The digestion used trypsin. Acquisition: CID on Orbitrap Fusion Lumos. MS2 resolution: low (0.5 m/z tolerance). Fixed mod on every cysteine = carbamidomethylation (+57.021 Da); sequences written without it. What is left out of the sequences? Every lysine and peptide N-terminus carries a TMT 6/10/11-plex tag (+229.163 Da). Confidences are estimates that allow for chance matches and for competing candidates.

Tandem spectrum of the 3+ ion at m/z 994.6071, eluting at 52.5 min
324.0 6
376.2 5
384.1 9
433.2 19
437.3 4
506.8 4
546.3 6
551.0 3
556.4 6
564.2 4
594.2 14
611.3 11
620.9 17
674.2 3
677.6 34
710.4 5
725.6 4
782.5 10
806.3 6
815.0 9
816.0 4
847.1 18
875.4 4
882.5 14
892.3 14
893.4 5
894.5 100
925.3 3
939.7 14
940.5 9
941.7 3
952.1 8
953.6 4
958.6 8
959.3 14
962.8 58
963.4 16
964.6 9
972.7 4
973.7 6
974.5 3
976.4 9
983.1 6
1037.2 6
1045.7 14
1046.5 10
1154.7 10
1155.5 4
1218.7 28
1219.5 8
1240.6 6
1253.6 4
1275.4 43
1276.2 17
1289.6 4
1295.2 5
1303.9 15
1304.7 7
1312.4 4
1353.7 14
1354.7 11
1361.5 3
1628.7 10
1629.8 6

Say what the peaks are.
{"y1": 376.2, "y2": 433.2, "y3": 546.3, "y4": 674.2, "y5": 892.3, "y9": 1289.6, "y12": 1628.7, "y12^2": 815.0, "b5^2": 506.8, "b6^2": 556.4, "b7": 1240.6, "b7^2": 620.9, "b8": 1353.7, "b8^2": 677.6, "b11^2": 847.1, "b12^2": 882.5, "b13^2": 939.7, "b15^2": 1045.7, "b16^2": 1154.7, "b18^2": 1275.4, "b19^2": 1303.9, "y5-NH3": 875.4, "y15-H2O^2": 976.4, "b10^2 or b3-NH3": 782.5, "y8 or b17^2": 1218.7, "y5 M+1": 893.4, "b8 M+1": 1354.7, "y12 M+1": 1629.8}

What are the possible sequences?
IKVVNVELPIEANLVW[Dioxidation]QLGK (probable, 90%)

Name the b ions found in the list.
b5, b6, b7, b8, b11, b12, b13, b15, b16, b18 and b19.

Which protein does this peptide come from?
Heat shock protein 105 kDa (HSPH1, Q92598), residues 589 to 608.